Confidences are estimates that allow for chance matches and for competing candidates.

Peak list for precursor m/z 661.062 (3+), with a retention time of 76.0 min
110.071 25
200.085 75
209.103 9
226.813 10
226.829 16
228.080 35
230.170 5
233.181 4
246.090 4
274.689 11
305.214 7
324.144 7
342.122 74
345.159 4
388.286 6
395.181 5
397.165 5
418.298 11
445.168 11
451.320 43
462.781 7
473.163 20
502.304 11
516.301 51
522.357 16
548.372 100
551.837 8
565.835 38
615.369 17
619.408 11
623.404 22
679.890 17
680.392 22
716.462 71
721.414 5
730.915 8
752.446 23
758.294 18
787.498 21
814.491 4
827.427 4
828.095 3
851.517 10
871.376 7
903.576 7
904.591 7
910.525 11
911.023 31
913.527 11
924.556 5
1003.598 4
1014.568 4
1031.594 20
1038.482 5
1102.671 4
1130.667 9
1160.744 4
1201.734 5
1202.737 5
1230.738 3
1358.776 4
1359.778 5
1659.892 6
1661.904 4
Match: [TMTpro]-RWALAEVVETAK[TMTpro], secure, 99%
PTMs: a TMTpro tag on the N-terminus and a TMTpro tag on K12 | Molecular formula: C78[13C]14H151N19[15N]4O24 | Calculated monoisotopic mass: 1980.1653 Da | Intensity explained: 31% | Bond coverage: 6 of 11 | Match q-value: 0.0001 | Protein: Small ribosomal subunit protein uS17 (rpsQ, Q6MJ23) | Residues: 77-88 | Neutral mass: 1980.164 Da | Order not fixed by the main ion series: R1-E6
Peak identities: {"451.320": "y1 +K[TMTpro]", "522.357": "y2 +A", "623.404": "y3 +T", "752.446": "y4 +E", "851.517": "y5 +V", "1031.594": "b6", "516.301": "b6++", "1130.667": "b7 +V", "565.835": "b7++", "615.369": "b8++ +V", "1358.776": "b9 +E", "679.890": "b9++", "814.491": "b4-NH3", "1014.568": "b6-NH3", "721.414": "b10-H2O++", "1003.598": "a6", "1102.671": "a7", "305.214": "tag ion", "680.392": "b9++ isotope", "1359.778": "b9 isotope"}

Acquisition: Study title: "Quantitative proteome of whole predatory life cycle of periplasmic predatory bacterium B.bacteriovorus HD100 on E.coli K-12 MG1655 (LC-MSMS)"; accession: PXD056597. Species of origin: Bdellovibrio bacteriovorus HD100. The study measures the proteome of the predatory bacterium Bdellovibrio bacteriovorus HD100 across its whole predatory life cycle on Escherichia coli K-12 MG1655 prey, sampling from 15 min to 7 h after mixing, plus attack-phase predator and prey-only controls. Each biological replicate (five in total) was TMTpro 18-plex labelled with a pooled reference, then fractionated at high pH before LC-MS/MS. The sample: strain: HD100 and K-12 MG1655; material: cell pellet; genotype: wild type; medium: Ca/HEPES buffer. Peptides were produced with trypsin as the protease. Acquisition was done on Orbitrap Fusion Lumos.